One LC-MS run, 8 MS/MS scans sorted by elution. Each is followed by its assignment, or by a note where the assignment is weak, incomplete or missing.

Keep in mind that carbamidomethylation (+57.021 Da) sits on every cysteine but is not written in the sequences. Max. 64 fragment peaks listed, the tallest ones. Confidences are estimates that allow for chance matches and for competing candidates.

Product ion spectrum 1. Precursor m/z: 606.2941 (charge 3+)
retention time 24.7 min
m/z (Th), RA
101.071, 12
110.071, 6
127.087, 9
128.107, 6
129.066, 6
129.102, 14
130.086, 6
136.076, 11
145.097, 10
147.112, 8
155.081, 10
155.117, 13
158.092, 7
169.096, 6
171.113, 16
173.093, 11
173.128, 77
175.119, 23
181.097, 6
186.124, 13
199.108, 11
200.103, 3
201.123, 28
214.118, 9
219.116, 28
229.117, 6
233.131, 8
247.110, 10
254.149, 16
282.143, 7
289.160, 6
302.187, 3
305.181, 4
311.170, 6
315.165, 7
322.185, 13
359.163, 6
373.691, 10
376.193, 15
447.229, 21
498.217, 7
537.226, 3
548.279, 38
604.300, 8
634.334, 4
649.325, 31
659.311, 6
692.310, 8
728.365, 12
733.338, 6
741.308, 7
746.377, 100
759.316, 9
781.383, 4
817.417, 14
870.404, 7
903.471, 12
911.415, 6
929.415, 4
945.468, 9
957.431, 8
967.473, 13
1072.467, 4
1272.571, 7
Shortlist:
1. TVNVQSLDSHESVQDR isolated at M+3, probability 0.90
2. TVNVQ[Deamidated]SLDSHESVQDR isolated at M+2, probability 0.05
A deamidated peptide is hard to tell from a heavier isotope of the unmodified one.
Modified residues: none; Calculated monoisotopic mass: 1812.8602 Da; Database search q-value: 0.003; Organism: Phaeodactylum tricornutum
Ion assignments for the first candidate: 175.119 = y1, 604.300 = y5, 733.338 = y6, 870.404 = y7, 957.431 = y8, 1072.467 = y9, 1272.571 = y11, 201.123 = b2, 315.165 = b3, 158.092 = y1-NH3, 692.310 = y12-NH3^2, 173.128 = a2, 101.071 = imm Q, 110.071 = imm H
Apparently also in the isolation window: ATVEDANGLGAAPTTASGGR, 3+, precursor 605.97. Ions: 173.093 = b2, 289.160 = y3, 376.193 = y4, 447.229 = y5, 548.279 = y6, 649.325 = y7, 746.377 = y8, 817.417 = y9, 945.468 = y11

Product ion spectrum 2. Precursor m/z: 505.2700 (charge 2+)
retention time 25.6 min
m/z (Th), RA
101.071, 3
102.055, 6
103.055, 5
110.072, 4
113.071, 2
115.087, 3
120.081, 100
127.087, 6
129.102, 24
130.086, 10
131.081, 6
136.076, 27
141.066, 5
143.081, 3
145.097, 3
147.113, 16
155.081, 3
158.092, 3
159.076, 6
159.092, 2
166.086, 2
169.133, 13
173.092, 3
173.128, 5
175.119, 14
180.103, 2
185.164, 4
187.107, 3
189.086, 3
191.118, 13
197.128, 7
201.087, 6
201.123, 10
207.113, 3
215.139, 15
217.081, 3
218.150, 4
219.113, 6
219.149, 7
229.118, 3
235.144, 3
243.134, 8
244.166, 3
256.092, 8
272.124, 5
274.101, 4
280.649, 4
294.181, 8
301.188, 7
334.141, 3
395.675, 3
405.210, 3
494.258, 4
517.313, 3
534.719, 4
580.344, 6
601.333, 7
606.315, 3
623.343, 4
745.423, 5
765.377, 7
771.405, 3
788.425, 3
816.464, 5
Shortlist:
1. ASDLSFK[Carbamyl]AK, probability 0.85
Modified residues: carbamylation on K7; Calculated monoisotopic mass: 1008.5240 Da; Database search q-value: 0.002; Organism: Phaeodactylum tricornutum
Ion assignments: 147.113 = y1, 218.150 = y2, 159.076 = b2, 274.101 = b3, 129.102 = y1-H2O, 130.086 = y1-NH3, 201.123 = y2-NH3, 141.066 = b2-H2O, 256.092 = b3-H2O, 131.081 = a2, 120.081 = imm F

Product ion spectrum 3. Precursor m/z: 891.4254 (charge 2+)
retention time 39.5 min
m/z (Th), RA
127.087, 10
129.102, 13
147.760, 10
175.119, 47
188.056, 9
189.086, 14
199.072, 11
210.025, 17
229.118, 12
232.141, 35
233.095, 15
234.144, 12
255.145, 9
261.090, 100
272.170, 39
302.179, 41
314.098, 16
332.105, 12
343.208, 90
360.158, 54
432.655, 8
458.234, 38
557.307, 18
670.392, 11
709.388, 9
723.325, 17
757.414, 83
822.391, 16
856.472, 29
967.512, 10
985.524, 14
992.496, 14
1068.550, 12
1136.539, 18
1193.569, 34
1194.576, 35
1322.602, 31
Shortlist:
1. MEVVEGGSGIVTSSTDGR isolated at M+1, probability 0.99
Modified residues: none; Calculated monoisotopic mass: 1779.8309 Da; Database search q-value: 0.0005; Organism: Phaeodactylum tricornutum
Ion assignments: 175.119 = y1, 232.141 = y2, 723.325 = y7, 822.391 = y8, 992.496 = y10, 1136.539 = y12, 1193.569 = y13, 1322.602 = y14, 261.090 = b2, 360.158 = b3, 233.095 = a2, 1194.576 = y13 iso1

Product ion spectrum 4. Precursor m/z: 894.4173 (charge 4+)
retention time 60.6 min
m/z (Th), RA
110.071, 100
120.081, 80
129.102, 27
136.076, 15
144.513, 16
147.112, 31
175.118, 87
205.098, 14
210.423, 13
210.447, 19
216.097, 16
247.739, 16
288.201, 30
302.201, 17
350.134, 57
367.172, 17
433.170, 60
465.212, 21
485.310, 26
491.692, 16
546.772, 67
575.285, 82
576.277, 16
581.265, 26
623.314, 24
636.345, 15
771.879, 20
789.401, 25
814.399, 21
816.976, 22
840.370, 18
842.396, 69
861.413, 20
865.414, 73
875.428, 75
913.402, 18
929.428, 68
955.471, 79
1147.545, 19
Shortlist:
1. IRDDENVLHGLSLDGNFSETNTTDPNHSTM[Oxidation]AR isolated at M+2, probability 0.65
2. IRDDENVLHGLSLDGN[Deamidated]FSETNTTDPNHSTM[Oxidation]AR isolated at M+1, probability 0.20
A deamidated peptide is hard to tell from a heavier isotope of the unmodified one.
Organism: Phaeodactylum tricornutum
Ion assignments for the first candidate: 175.118 = y1, 581.265 = y5, 929.428 = y8, 465.212 = y8^2, 842.396 = b7, 955.471 = b8, 546.772 = b9^2, 575.285 = b10^2, 789.401 = b14^2, 623.314 = b11-NH3^2, 814.399 = a7, 216.097 = int(TN), 110.071 = imm H, 120.081 = imm F

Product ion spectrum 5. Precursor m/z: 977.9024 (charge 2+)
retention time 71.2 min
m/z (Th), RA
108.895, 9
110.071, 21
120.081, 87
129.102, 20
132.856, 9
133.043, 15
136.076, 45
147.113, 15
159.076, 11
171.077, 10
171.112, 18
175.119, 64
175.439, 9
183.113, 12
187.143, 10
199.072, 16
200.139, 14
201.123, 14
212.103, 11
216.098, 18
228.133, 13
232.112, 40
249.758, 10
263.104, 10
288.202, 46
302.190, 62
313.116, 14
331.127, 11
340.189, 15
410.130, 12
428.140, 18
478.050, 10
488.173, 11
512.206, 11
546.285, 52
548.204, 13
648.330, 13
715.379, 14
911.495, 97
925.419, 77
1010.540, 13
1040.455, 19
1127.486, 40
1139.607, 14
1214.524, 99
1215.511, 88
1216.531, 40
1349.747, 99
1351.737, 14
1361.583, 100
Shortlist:
1. GGTDDFFSSDYTDEELR isolated at M+1, probability 0.99
Modified residues: none; Calculated monoisotopic mass: 1952.7912 Da; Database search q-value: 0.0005; Organism: Phaeodactylum tricornutum
Ion assignments: 175.119 = y1, 288.202 = y2, 546.285 = y4, 925.419 = y7, 1040.455 = y8, 1127.486 = y9, 1214.524 = y10, 1361.583 = y11, 216.098 = b3, 331.127 = b4, 313.116 = b4-H2O, 428.140 = b5-H2O, 159.076 = int(GT), 263.104 = int(DF), 120.081 = imm F, 136.076 = imm Y

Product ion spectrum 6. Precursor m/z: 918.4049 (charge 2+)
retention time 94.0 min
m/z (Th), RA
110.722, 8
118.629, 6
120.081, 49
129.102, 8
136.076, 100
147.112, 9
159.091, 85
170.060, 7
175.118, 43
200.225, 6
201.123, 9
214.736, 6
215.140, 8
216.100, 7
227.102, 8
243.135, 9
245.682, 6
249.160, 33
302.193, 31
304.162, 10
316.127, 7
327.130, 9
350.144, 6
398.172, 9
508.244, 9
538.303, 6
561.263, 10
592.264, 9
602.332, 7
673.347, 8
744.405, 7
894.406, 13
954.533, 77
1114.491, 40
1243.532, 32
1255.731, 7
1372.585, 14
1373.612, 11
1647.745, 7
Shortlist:
1. LYWEEGYFWQEER isolated at M+1, probability 0.99
Modified residues: none; Calculated monoisotopic mass: 1833.7999 Da; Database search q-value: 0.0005; Organism: Phaeodactylum tricornutum
Ion assignments: 175.118 = y1, 304.162 = y2, 561.263 = y4, 894.406 = y6, 1114.491 = y8, 1243.532 = y9, 1372.585 = y10, 249.160 = a2, 316.127 = int(WE), 120.081 = imm F, 136.076 = imm Y, 159.091 = imm W

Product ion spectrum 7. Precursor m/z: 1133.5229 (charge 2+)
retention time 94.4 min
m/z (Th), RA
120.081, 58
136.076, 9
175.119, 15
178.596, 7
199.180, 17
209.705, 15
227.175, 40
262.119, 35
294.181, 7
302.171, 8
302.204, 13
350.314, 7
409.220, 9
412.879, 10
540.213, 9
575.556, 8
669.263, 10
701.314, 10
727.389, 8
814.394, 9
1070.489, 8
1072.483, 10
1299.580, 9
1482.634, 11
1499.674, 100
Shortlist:
1. LLFNYDPSQDEEIYEAYR isolated at M+1, probability 0.90
Modified residues: none; Calculated monoisotopic mass: 2264.0273 Da; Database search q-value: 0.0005; Organism: Phaeodactylum tricornutum
Ion assignments: 175.119 = y1, 409.220 = y3, 701.314 = y5, 814.394 = y6, 1072.483 = y8, 1499.674 = y12, 227.175 = b2, 1482.634 = y12-NH3, 199.180 = a2, 262.119 = int(FN), 120.081 = imm F, 136.076 = imm Y

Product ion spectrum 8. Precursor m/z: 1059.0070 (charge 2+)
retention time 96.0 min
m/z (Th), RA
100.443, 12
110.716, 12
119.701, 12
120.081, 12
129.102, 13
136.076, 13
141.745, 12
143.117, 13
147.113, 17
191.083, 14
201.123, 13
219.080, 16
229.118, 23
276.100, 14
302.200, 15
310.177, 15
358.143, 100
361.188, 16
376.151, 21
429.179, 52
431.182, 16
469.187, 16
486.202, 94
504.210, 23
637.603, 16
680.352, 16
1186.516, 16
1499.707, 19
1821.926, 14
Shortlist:
1. EVM[Oxidation]AGIAQLEDFDEQLYK isolated at M+2, probability 0.90
Modified residues: oxidation on M3; Calculated monoisotopic mass: 2113.9878 Da; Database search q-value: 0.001; Organism: Phaeodactylum tricornutum
Ion assignments: 147.113 = y1, 310.177 = y2, 680.352 = y5, 1186.516 = y9, 229.118 = b2, 376.151 = b3, 504.210 = b5, 129.102 = y1-H2O, 358.143 = b3-H2O, 429.179 = b4-H2O, 486.202 = b5-H2O, 201.123 = a2, 191.083 = int(M[Oxidation]A-CO), 219.080 = int(M[Oxidation]A), 276.100 = int(M[Oxidation]AG), 120.081 = imm F, 136.076 = imm Y

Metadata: The sample under study is from Phaeodactylum tricornutum. Conditions of this sample: strain: Pt1 CCMP2561; material: cells; time: 7 days. The protein sample was treated with trypsin for digestion. MS2 spectra: HCD, acquired on Q Exactive HF.